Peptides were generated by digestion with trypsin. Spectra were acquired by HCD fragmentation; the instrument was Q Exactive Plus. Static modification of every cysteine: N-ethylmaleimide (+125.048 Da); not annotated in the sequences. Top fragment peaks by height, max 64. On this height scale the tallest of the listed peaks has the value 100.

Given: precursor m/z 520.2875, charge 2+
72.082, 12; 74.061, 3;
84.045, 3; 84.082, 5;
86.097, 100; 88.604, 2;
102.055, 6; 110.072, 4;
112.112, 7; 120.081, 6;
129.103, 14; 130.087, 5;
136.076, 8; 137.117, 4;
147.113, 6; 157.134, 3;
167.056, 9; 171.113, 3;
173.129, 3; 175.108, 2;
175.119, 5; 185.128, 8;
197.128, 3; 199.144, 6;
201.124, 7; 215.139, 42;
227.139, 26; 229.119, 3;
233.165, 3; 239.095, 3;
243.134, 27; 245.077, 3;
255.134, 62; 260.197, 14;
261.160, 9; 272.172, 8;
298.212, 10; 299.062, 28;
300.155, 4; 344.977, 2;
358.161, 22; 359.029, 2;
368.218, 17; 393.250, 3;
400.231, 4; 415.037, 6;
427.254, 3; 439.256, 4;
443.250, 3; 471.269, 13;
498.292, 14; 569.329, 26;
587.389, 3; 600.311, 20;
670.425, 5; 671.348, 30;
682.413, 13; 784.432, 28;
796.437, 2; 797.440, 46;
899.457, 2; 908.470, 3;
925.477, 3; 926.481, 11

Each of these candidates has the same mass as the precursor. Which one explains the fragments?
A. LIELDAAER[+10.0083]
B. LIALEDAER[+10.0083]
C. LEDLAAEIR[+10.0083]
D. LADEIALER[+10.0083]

Which one? C, LEDLAAEIR[+10.0083]. Matched b and y ion counts: 2 for A, 3 for B, 10 for C and 5 for D.

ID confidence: confident, 99%
Marked peaks: 84.045: imm E-H2O; 86.097: imm L/I; 102.055: imm E; 185.128: y1; 201.124: int. DL-CO; 215.139: a2; 229.119: int. DL; 243.134: b2; 245.077: int. ED; 298.212: y2; 300.155: int. DLA; 358.161: b3; 427.254: y3; 498.292: y4; 569.329: y5; 682.413: y6; 797.440: y7; 908.470: y8-H2O; 926.481: y8